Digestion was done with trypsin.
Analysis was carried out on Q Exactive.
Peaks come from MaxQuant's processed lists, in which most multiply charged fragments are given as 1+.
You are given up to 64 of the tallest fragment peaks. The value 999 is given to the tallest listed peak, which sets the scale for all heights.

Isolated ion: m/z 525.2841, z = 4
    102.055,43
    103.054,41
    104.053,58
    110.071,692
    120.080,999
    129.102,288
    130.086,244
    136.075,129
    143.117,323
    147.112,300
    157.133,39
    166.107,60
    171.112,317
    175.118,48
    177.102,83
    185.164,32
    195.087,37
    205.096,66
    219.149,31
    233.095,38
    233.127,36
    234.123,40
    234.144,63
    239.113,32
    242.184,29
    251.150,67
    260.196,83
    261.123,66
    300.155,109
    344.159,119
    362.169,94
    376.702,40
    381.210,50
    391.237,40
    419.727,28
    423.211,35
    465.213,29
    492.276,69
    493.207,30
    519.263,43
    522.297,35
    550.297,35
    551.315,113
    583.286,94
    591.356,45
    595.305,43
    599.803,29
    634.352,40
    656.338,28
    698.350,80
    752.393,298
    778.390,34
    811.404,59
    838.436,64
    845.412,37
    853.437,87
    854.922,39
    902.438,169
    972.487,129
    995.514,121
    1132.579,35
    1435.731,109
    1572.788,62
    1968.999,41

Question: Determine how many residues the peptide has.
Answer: Residues: 19.

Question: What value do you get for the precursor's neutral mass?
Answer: Evaluating 4 × (m/z − 1.00728) gives 2097.107 Da.

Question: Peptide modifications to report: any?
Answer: No.

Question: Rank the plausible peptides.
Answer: IGIELHGGFLAHTPYTMLK
Reliability: 99%

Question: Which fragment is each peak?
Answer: 147.112 [y1], 260.196 [y2], 391.237 [y3], 492.276 [y4], 752.393 [y6], 376.702 [y6^2], 853.437 [y7], 1435.731 [y13], 1572.788 [y14], 171.112 [b2], 129.102 [y1-H2O], 130.086 [y1-NH3], 242.184 [y2-H2O], 972.487 [y8-H2O], 778.390 [y14-NH3^2], 143.117 [a2], 177.102 [int GF-CO], 195.087 [int HG], 205.096 [int GF], 233.095 [int TM], 233.127 [int PY-CO], 239.113 [int HT], 251.150 [int LH], 261.123 [int PY], 300.155 [int GIE], 344.159 [int TPY-H2O], 362.169 [int TPY], 493.207 [int PYTM], 102.055 [imm. E], 104.053 [imm. M], 110.071 [imm. H], 120.080 [imm. F], 136.075 [imm. Y]

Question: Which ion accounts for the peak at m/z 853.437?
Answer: What appears at m/z 853.437 is y7, namely the last 7 residues (TPYTMLK), charge 1+.